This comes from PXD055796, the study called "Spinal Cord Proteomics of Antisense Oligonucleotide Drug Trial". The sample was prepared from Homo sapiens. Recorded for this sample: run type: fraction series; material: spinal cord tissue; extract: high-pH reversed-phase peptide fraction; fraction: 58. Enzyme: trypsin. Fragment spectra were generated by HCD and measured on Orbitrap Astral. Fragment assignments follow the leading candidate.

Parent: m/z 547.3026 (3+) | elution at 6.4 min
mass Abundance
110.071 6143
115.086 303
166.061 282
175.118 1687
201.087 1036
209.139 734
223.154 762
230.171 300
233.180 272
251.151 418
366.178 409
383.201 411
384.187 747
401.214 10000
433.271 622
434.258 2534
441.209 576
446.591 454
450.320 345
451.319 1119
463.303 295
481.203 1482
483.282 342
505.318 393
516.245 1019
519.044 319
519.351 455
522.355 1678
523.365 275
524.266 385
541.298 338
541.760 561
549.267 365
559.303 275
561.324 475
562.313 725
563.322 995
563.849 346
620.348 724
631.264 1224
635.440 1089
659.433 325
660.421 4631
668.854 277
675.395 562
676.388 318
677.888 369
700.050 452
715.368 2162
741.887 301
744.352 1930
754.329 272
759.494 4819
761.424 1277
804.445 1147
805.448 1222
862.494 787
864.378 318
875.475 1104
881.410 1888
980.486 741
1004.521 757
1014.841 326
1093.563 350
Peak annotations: 175.118 y1 | 401.214 y3 | 516.245 y4 | 631.264 y5 | 744.352 y6 | 881.410 y7 | 441.209 y7++ | 980.486 y8 | 1093.563 y9 | 434.258 b1 | 660.421 b3 | 759.494 b4 | 505.318 b6++ | 620.348 b8++ | 383.201 y3-H2O | 384.187 y3-NH3 | 864.378 y7-NH3 | 519.351 a2 | 541.298 precursor-H2O+++ | 223.154 internal HL-CO | 251.151 internal HL | 366.178 internal HLD | 463.303 internal LLVH | 481.203 internal HLDD | 110.071 imm. H
Ranked matches:
* [+304.2071]-ELLVHLDDPER (99%)
PTMs: a TMTpro tag on the N-terminus | Chemical formula: C66[13C]7H119N17[15N]2O23 | Calculated mass: 1638.8902 Da | Precursor error: -2.6 ppm | Intensity explained: 64% | Backbone bonds with an ion: 9 of 10 | Protein's organism: Homo sapiens
Probably co-isolated: [+304.2071]-QELEAELAK[+304.2071], 3+, precursor 546.99. Ions: 451.319 y1 | 522.355 y2 | 562.313 b2 | 635.440 y3 | 675.395 b3 | 804.445 b4 | 875.475 b5 | 1004.521 b6